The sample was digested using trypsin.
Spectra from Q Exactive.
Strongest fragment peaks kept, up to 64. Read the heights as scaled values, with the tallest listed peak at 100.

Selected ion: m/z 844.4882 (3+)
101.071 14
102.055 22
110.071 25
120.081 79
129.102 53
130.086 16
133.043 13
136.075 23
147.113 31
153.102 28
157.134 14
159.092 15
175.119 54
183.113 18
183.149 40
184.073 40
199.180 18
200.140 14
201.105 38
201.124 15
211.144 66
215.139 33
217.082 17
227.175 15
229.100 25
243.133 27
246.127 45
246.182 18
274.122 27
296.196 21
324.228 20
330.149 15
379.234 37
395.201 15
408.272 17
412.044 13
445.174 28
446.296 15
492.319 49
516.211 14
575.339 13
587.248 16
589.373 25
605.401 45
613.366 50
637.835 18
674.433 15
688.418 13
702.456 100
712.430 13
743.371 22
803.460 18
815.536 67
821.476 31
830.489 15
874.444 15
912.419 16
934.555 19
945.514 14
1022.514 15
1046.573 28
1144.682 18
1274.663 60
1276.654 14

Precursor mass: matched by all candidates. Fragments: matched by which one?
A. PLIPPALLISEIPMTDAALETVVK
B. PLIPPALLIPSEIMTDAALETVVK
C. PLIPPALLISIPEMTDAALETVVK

Choice A, PLIPPALLISEIPMTDAALETVVK. How many b and y ions match? 16 for A, 13 for B and 13 for C.

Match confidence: confident, 99%
Annotation:
- immonium E, 102.055
- y(1)-H2O+, 129.102
- y(1)-NH3+, 130.086
- y(1)+, 147.113
- a(2)+, 183.149
- b(2)+, 211.144
- y(4)-NH3++, 215.139
- y(2)+, 246.182
- b(3)+, 324.228
- PMT internal, 330.149
- IPPA internal, 379.234
- PMTD internal, 445.174
- y(4)+, 446.296
- PPALL internal, 492.319
- PMTDA internal, 516.211
- y(5)+, 575.339
- PMTDAA internal, 587.248
- b(6)+, 589.373
- PPALLI internal, 605.401
- y(12)++, 637.835
- y(6)+, 688.418
- b(7)+, 702.456
- b(8)+, 815.536
- y(8)+, 830.489
- y(9)+, 945.514
- y(10)+, 1046.573
- b(11)+, 1144.682
- y(12)+, 1274.663